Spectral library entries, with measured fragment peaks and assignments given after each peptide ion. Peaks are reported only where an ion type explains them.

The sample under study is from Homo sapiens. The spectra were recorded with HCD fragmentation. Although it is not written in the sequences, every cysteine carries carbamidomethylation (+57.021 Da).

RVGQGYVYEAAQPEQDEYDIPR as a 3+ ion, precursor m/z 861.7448
1261.5718;100 (y(10))
631.2892;50 (y(10)++)
272.1719;41 (y(2))
1322.6503;38 (b(12))
136.0759;30 (Y immonium)
760.4103;29 (b(7))
1194.5918;24 (b(11))
562.2802;22 (b(10)++)
385.2561;21 (y(3))
1052.5159;21 (b(9))
526.7628;20 (b(9)++)
923.4730;15 (b(8))
1123.5552;15 (b(10))
101.0716;14 (Q immonium)
293.1133;13 (int. YE)
907.4150;13 (y(7))
1035.4745;12 (y(8))
227.1029;12 (int. PE)
102.0556;12 (E immonium)
792.3906;9 (y(6))
661.3444;9 (b(6))
200.1028;9 (int. AQ)
1294.6503;9 (a(12))
663.3452;8 (y(5))
355.1624;8 (int. QPE)
597.7973;8 (b(11)++)
462.2398;7 (b(8)++)
686.3120;7 (y(11)-H2O++)
143.0817;7 (int. AA)
175.1192;7 (y(1))
1164.5132;6 (y(9))
Estimated confidence: 99%